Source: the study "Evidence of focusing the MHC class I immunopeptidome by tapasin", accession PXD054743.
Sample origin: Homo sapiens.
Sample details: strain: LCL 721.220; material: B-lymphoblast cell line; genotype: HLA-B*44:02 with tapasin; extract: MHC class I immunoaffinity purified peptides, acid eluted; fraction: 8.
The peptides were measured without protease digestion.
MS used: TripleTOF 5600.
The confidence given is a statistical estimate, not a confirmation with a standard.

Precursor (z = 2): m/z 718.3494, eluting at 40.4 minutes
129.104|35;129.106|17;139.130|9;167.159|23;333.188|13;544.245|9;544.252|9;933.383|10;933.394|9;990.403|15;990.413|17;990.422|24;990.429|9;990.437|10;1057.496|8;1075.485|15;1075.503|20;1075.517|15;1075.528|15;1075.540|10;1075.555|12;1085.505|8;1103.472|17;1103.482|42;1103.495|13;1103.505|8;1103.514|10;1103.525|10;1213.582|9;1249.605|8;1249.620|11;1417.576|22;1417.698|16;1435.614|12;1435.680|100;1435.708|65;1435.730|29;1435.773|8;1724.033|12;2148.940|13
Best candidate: EEERYPEGIKW
Match probability: 0.90
Modified residues: none; Monoisotopic mass: 1434.6779 Da; Mass error: +4.4 ppm; Share of listed intensity explained: 27%; Bonds covered: 4 of 10; Taxon: Homo sapiens; Residues whose order the peaks leave open: E1-R4, Y5-E7, K10-W11
What each peak is:
m/z 1435.680: p
m/z 1075.503: a9
m/z 990.413: b8
m/z 333.188: y2
m/z 1213.582: b10-H2O
m/z 933.394: b7
m/z 544.245: b4
m/z 1085.505: b9-H2O
m/z 1103.505: b9